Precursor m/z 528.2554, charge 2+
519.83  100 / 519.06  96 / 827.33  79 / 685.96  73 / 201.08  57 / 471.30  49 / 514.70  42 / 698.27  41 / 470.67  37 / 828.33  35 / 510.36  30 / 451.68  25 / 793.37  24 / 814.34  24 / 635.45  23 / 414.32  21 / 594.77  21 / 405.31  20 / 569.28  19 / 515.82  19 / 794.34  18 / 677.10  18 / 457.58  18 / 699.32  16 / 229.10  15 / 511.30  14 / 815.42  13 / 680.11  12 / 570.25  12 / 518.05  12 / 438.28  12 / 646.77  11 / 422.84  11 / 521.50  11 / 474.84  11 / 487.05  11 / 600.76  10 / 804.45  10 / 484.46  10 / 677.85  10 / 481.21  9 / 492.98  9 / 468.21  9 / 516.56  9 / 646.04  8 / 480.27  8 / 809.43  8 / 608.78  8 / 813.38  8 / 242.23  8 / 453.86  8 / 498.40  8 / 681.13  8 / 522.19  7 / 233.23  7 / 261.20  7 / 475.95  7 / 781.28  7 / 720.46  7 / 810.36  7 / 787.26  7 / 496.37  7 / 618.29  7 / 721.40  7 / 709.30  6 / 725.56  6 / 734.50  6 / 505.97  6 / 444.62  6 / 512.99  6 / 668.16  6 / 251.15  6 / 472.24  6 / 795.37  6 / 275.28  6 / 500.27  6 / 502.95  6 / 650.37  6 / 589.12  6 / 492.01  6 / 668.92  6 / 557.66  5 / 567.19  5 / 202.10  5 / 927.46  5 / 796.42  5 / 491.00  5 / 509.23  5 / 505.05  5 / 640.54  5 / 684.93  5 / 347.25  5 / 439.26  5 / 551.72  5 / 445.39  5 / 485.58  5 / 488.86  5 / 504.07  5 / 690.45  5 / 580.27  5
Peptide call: DIEEMYKK
Estimated confidence: 0.99
Lower-ranked matches: none close
Modifications: none
Molecular formula: C46H74N10O16S
Explained intensity: 31%
Bonds covered: 6 of 7
Fragment assignments:
519.06 p-H2O++
827.33 y6+
201.08 a2+
698.27 y5+
470.67 y7++
828.33 y6+ iso1
414.32 y6++
569.28 y4+
699.32 y5+ iso1
229.10 b2+
438.28 y3+
487.05 b4+
781.28 b6+
618.29 b5+
275.28 y2+

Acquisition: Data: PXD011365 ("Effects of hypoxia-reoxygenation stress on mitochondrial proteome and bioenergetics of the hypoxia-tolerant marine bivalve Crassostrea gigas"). This sample is of Magallana gigas origin. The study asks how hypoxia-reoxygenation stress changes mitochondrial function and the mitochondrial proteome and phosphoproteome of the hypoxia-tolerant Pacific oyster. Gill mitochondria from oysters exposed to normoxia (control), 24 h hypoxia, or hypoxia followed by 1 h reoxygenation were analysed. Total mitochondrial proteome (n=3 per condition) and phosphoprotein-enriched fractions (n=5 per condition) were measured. Sample details: material: gill mitochondria; extract: phosphoprotein-enriched mitochondrial proteins. Enzyme used for proteolysis: trypsin. Expect fragment mass errors of up to 0.5 m/z.